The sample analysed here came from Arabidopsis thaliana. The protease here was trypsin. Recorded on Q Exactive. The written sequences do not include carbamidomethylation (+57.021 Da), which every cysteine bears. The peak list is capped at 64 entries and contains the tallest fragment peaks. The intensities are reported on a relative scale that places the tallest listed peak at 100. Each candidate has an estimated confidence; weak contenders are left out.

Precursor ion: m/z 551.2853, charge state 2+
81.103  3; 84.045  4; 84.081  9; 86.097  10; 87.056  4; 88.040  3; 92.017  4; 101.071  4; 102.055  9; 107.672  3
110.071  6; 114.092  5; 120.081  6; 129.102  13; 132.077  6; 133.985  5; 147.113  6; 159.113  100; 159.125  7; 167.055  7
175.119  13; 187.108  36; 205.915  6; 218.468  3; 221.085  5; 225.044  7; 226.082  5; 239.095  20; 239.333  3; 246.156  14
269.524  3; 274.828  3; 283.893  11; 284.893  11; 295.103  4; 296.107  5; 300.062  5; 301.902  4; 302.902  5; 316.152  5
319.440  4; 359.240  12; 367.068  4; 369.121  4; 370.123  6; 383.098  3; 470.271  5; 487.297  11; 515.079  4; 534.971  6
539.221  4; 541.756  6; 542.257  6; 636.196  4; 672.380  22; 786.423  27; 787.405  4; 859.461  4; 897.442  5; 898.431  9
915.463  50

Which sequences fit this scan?
SVENGQQIAR [99%]

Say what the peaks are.
m/z 84.045: immonium E-H2O
m/z 86.097: immonium L/I
m/z 87.056: immonium N
m/z 101.071: immonium Q
m/z 102.055: immonium E
m/z 159.113: a(2)
m/z 175.119: y(1)
m/z 187.108: b(2)
m/z 246.156: y(2)
m/z 316.152: b(3)
m/z 359.240: y(3)
m/z 470.271: y(4)-NH3
m/z 487.297: y(4)
m/z 672.380: y(6)
m/z 786.423: y(7)
m/z 897.442: y(8)-H2O
m/z 898.431: y(8)-NH3
m/z 915.463: y(8)

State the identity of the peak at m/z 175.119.
Assignment for m/z 175.119: y(1), i.e. the last residue (R), charge 1+.